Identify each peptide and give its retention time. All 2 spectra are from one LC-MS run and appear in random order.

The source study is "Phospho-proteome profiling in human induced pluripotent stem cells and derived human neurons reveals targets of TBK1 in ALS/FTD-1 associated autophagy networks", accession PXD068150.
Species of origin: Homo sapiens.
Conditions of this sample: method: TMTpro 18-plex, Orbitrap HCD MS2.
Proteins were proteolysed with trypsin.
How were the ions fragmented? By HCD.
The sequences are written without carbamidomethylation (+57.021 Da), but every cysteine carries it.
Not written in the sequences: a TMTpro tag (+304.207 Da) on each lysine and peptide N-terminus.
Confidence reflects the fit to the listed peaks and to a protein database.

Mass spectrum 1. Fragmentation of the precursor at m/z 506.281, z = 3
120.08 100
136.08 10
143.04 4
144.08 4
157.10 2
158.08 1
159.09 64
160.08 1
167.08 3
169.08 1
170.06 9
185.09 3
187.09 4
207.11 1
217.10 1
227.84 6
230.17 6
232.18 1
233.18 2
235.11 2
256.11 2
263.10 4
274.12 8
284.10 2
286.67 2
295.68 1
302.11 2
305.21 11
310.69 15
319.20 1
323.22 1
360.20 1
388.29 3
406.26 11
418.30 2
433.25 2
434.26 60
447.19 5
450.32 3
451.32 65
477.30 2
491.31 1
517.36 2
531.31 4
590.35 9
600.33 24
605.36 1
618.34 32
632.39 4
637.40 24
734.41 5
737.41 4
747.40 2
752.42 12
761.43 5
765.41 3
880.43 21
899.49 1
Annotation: 451.32 y1 +K, 637.40 y2 +W, 319.20 y2^2, 752.42 y3 +D, 899.49 y4 +F, 434.26 b1 +E, 531.31 b2 +P, 618.34 b3 +S, 765.41 b4 +F, 880.43 b5 +D, 310.69 y2-NH3^2, 734.41 y3-H2O, 600.33 b3-H2O, 747.40 b4-H2O, 406.26 a1, 590.35 a3, 737.41 a4, 157.10 int PS-CO, 167.08 int PS-H2O, 185.09 int PS, 207.11 int SF-CO, 217.10 int SF-H2O, 235.11 int SF, 263.10 int FD, 274.12 int DW-CO, 302.11 int DW, 447.19 int PSFD, 120.08 Imm-F, 159.09 Imm-W, 305.21 intact tag
Sequence: EPSFDWK, 99%
RT (min): 152.3

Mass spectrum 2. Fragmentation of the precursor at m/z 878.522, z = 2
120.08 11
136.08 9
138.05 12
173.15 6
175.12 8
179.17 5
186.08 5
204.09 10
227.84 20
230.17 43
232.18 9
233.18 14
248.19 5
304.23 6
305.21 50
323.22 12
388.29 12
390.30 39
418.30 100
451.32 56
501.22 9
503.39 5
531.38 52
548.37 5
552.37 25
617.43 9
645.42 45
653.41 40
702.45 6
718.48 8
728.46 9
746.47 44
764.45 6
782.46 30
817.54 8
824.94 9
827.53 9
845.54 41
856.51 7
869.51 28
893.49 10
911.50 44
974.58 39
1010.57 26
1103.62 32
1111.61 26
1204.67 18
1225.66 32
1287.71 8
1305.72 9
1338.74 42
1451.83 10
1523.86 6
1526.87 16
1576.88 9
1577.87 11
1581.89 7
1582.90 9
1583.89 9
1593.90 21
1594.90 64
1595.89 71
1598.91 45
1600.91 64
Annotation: 451.32 y1 +K, 552.37 y2 +T, 653.41 y3 +T, 782.46 y4 +E, 911.50 y5 +E, 1010.57 y6 +V, 1111.61 y7 +T, 1225.66 y8 +N, 1338.74 y9 +L, 418.30 b1 +L, 531.38 b2 +L, 645.42 b3 +N, 746.47 b4 +T, 845.54 b5 +V, 974.58 b6 +E, 1103.62 b7 +E, 1204.67 b8 +T, 1305.72 b9 +T, 764.45 y4-H2O, 893.49 y5-H2O, 728.46 b4-H2O, 827.53 b5-H2O, 1287.71 b9-H2O, 390.30 a1, 503.39 a2, 617.43 a3, 718.48 a4, 817.54 a5, 869.51 parent-H2O^2, 305.21 intact tag
Sequence: LLNTVEETTK, 99%
RT (min): 152.8